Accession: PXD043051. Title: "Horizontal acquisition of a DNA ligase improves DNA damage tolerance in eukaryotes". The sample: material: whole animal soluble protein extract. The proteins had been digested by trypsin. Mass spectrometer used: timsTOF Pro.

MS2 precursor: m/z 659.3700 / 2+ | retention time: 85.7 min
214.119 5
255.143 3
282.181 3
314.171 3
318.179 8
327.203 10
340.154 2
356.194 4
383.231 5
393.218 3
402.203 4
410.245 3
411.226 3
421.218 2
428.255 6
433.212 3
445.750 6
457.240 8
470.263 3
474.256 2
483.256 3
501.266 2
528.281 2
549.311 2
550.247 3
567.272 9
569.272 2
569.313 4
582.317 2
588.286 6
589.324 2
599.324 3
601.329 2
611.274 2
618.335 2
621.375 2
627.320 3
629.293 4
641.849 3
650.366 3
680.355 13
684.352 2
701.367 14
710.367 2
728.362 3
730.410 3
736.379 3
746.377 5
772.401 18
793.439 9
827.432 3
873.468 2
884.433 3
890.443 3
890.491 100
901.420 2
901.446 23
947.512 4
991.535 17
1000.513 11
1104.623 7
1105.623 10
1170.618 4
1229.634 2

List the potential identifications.
VNLTPLINMFR
Estimated probability: 99%

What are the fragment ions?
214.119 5 b(2)
255.143 3 unassigned
282.181 3 unassigned
314.171 3 unassigned
318.179 8 unassigned
327.203 10 b(3)
340.154 2 unassigned
356.194 4 unassigned
383.231 5 unassigned
393.218 3 unassigned
402.203 4 unassigned
410.245 3 unassigned
411.226 3 b(4)-NH3
421.218 2 unassigned
428.255 6 b(4)
433.212 3 unassigned
445.750 6 y(7)(2+)
457.240 8 unassigned
470.263 3 unassigned
474.256 2 unassigned
483.256 3 unassigned
501.266 2 unassigned
528.281 2 unassigned
549.311 2 unassigned
550.247 3 y(4)-NH3
567.272 9 y(4)
569.272 2 unassigned
569.313 4 int. PLINM
582.317 2 unassigned
588.286 6 unassigned
589.324 2 unassigned
599.324 3 unassigned
601.329 2 y(10)-NH3(2+)
611.274 2 unassigned
618.335 2 unassigned
621.375 2 unassigned
627.320 3 unassigned
629.293 4 unassigned
641.849 3 unassigned
650.366 3 p-H2O(2+)
680.355 13 y(5)
684.352 2 unassigned
701.367 14 unassigned
710.367 2 unassigned
728.362 3 unassigned
730.410 3 unassigned
736.379 3 unassigned
746.377 5 unassigned
772.401 18 unassigned
793.439 9 y(6)
827.432 3 unassigned
873.468 2 y(7)-NH3
884.433 3 unassigned
890.443 3 unassigned
890.491 100 y(7)
901.420 2 unassigned
901.446 23 unassigned
947.512 4 unassigned
991.535 17 y(8)
1000.513 11 unassigned
1104.623 7 y(9)
1105.623 10 unassigned
1170.618 4 unassigned
1229.634 2 unassigned

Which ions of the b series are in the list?
b2, b3 and b4.